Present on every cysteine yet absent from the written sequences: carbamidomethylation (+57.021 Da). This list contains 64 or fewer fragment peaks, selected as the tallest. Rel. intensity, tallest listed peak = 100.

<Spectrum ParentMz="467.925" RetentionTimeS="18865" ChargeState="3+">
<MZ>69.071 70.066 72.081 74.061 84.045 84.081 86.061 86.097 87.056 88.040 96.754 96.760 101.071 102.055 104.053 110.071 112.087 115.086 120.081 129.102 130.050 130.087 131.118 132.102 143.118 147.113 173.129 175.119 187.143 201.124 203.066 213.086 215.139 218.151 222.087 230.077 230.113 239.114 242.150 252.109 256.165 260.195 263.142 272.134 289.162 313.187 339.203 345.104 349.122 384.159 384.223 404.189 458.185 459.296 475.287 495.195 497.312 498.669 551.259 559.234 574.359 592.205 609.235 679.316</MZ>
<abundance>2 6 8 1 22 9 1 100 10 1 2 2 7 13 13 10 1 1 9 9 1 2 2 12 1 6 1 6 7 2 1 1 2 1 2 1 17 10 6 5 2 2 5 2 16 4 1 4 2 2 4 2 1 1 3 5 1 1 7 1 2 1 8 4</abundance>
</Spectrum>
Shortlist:
1) LQAALESDVNTLK (confidence 99%)
Theoretical neutral mass: 1400.7511 Da; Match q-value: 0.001; Protein match: Aminopeptidase (TRIADDRAFT_36517, B3S7T8); Observed mass: 1400.753 Da
Identified fragments:
72.081,imm(V)
74.061,y1++
84.045,imm(E-H2O)
84.081,imm(K-NH3)
86.097,imm(L/I)
87.056,imm(N)
88.040,imm(D)
101.071,imm(Q)
102.055,imm(E)
129.102,y1-H2O
130.087,y1-NH3
147.113,y1
242.150,b2
256.165,internal-AAL
260.195,y2
313.187,b3
384.223,b4
475.287,y4
497.312,b5
574.359,y5
Probable co-eluting peptide: HNDQNLQFDNR, 3+, precursor 467.55. Ions: y1 175.119, b2 252.109, y2 289.162, y3 404.189, b4 495.195, y4 551.259, b5 609.235, y5 679.316

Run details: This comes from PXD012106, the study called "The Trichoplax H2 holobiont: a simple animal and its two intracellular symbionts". This sample is of Trichoplax sp. H2 origin. Sample details: material: whole animals. Proteins were digested with trypsin. MS2 spectra: HCD, acquired on Q Exactive.